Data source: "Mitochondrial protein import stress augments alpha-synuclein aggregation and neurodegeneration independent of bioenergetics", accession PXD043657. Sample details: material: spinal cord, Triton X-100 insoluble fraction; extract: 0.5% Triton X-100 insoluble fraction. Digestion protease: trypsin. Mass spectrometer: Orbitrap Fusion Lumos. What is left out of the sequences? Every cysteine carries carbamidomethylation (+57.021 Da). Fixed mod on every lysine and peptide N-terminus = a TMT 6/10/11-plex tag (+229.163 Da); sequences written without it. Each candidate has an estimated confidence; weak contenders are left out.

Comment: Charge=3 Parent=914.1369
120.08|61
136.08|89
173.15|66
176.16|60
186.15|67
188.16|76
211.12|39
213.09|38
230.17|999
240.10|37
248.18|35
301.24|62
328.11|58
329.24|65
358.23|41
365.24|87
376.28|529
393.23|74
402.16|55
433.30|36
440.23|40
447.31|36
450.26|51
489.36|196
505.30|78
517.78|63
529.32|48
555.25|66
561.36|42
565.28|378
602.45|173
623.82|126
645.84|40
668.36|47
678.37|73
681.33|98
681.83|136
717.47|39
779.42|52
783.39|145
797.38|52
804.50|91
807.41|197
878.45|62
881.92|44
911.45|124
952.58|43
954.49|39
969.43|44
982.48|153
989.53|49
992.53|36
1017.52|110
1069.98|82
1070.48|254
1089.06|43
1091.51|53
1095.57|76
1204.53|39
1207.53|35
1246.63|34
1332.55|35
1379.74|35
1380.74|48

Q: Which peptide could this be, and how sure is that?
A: YGDLEARPDDGQNEFSDIIK (confident)

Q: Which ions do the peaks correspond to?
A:
- 376.28: y1
- 489.36: y2
- 602.45: y3
- 717.47: y4
- 804.50: y5
- 1379.74: y10
- 393.23: b1
- 450.26: b2
- 565.28: b3
- 678.37: b4
- 807.41: b5
- 878.45: b6
- 517.78: b7++
- 1246.63: b9
- 623.82: b9++
- 681.33: b10++
- 1069.98: b17++
- 1017.52: b7-NH3
- 365.24: a1
- 779.42: a5
- 213.09: internal-PD
- 328.11: internal-PDD
- 440.23: internal-ARPD
- 120.08: Imm-F
- 136.08: Imm-Y
- 230.17: cleaved tag
- 681.83: b10++ isotope
- 1380.74: y10 isotope
Likely interfering peptide: QFYDQALQQAVMDDDANNAK [z=3] - y2 447.31, b2 505.30, y3 561.36, b3 668.36, b4 783.39, b5 911.45, b6 982.48, y8 1091.51, b7 1095.57